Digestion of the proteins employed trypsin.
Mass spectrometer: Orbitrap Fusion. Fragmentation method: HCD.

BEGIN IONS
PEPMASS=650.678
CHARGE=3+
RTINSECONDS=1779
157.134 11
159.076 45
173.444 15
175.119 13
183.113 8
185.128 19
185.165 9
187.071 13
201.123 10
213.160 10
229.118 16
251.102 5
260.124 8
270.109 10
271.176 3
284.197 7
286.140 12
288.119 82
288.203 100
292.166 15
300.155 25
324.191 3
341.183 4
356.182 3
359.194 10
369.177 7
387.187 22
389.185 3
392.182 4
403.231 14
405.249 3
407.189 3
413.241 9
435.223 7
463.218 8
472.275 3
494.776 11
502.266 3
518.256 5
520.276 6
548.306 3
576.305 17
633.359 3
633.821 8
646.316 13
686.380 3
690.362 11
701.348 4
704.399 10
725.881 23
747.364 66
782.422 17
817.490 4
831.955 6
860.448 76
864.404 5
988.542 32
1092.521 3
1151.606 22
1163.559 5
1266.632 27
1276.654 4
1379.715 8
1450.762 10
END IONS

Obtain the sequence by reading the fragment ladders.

The uncharged mass of the precursor at m/z 650.678 (3+) is 1949.012 Da.

y ions read from the C-terminal end; the starting point is water plus a proton (19.018):
y1 175.119: +156.101 = R
y2 288.203: +113.084 = L/I
y3 403.231: +115.028 = D
y4 518.256: +115.025 = D
y5 646.316: +128.060 = Q
y6 747.364: +101.048 = T
y7 860.448: +113.084 = L/I
y8 988.542: +128.094 = K
y9 1151.606: +163.064 = Y
y10 1266.632: +115.026 = D
y11 1379.715: +113.083 = L/I
y12 1450.762: +71.047 = A
Last y ion to MH+: 499.26 = a gap (residues unknown)

Reading the b ions from the N-terminus, with a proton (1.007) as the start:
b2 159.076: +158.069 = a gap that could be A + S, or G + T
b3 288.119: +129.043 = E
b4 387.187: +99.068 = V

Across the two ladders, b 387.187 to the complement of y 1450.762: 113.08 = L/I

Reading, N- to C-terminus: {158.069}EVLALDYKLTQDDLR (unresolved stretches are given as masses). L = Leu or Ile.

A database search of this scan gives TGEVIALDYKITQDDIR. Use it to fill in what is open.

TG accounts for the 158.069 gap (calc. 158.069).
Calculated mass 1949.011 Da; observed 1949.012 Da.

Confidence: 99%
Fragment assignments:
y1: 175.119
y2: 288.203
y3: 403.231
y4: 518.256
y5: 646.316
y6: 747.364
y7: 860.448
y8: 988.542
y8 2+: 494.776
y9: 1151.606
y9 2+: 576.305
y10: 1266.632
y10 2+: 633.821
y11: 1379.715
y11 2+: 690.362
y12: 1450.762
y12 2+: 725.881
y13 2+: 782.422
y14 2+: 831.955
b2: 159.076
b3: 288.119
b4: 387.187
y2-NH3: 271.176
b3-H2O: 270.109
b4-H2O: 369.177
a3: 260.124
a4: 359.194
internal IA-CO: 157.134
internal IA: 185.128
internal VI-CO: 185.165
internal GE: 187.071
internal EV-CO: 201.123
internal VI: 213.160
internal EV: 229.118
internal VIA: 284.197
internal GEV: 286.140
internal YK: 292.166
internal ALD: 300.155
internal LDY: 392.182
internal YKI: 405.249
internal EVIA: 413.241
internal ALDY: 463.218
internal LDYK: 520.276